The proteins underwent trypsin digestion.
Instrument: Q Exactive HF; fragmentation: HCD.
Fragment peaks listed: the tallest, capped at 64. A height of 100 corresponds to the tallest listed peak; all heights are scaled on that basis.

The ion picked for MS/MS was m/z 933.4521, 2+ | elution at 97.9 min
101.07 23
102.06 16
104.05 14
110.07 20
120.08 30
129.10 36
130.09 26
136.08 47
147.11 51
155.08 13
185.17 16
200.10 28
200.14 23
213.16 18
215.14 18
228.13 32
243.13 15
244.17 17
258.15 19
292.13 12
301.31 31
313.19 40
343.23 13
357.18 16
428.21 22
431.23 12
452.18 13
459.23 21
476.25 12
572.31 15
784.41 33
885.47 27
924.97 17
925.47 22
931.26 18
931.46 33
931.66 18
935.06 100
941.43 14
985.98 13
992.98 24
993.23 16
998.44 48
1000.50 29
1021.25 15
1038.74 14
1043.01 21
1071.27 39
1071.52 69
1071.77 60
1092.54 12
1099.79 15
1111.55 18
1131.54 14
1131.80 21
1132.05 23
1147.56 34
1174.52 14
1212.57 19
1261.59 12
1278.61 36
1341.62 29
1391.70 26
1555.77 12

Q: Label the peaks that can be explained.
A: immonium Q (101.07) | immonium E (102.06) | immonium M (104.05) | immonium F (120.08) | y1-H2O (129.10) | y1-NH3 (130.09) | immonium Y (136.08) | y1 (147.11) | a2 (155.08) | y3 (343.23) | a4 (431.23) | b4 (459.23) | b5 (572.31) | y7 (784.41) | y8 (885.47) | y9 (1000.50) | y10 (1147.56)

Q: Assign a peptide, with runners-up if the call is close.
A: [-17.0265]-QALYLM[+15.9949]FDTPQESPVK, 0.99
Likely also present: NLEAVETLGSTSTICSDK, 2+, precursor 934.45. Ions: b2 (228.13) | b3 (357.18) | b4 (428.21) | y4 (452.18) | y9 (941.43) | y10 (998.44) | y13 (1341.62)